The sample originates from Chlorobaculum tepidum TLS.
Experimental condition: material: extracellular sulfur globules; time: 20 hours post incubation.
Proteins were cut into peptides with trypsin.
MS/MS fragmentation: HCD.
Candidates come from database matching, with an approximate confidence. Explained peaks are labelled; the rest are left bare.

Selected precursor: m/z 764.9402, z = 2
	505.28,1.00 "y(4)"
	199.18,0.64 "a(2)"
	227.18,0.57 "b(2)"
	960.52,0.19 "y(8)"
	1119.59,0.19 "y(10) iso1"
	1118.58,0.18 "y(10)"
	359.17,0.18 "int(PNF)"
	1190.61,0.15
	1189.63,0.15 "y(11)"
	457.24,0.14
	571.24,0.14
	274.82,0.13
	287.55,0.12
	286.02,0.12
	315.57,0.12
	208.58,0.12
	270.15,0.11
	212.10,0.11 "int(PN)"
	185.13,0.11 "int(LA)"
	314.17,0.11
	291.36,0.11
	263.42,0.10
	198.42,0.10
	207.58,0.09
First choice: LLLASANLLDPNFK
Match confidence: 90%
Lower-ranked matches: none
PTMs: none
Formula: C71H117N17O20
Precursor error: -0.2 ppm
Matched intensity: 66%
Bond coverage: 5 of 13
Precursor neutral mass: 1527.866 Da
Order taken from the database: S5-A6, N7-D10, P11-K14